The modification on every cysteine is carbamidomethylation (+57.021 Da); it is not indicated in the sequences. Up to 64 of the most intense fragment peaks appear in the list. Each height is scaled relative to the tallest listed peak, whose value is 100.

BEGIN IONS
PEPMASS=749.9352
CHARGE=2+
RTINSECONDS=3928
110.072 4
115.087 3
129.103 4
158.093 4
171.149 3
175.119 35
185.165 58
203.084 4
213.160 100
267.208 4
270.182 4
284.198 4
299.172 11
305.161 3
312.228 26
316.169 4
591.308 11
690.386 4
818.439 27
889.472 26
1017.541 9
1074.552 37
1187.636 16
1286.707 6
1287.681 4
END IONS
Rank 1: IVVLGQAGAVSETVR
Reliability: very strong
Modifications: none
Molecular formula: C65H115N19O21
Precursor mass error: +2.9 ppm
Observed mass: 1497.856 Da
Order not fixed by the main ion series: I1-V2, G8-A9, S11-V14
Ions assigned: y1-NH3 (158.093) | y1 (175.119) | a2 (185.165) | b2 (213.160) | int. VLG (270.182) | int. LGQ (299.172) | b3 (312.228) | y5 (591.308) | y6 (690.386) | y8 (818.439) | y9 (889.472) | y10 (1017.541) | y11 (1074.552) | y12 (1187.636) | y13 (1286.707)

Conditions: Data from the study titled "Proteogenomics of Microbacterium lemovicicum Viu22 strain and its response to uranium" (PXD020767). The sample was sourced from Microbacterium sp. LEw-1055. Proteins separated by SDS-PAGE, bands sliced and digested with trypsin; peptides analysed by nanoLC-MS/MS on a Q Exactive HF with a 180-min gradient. The sample: strain: Viu22. enzyme=trypsin. MS instrument: Q Exactive HF.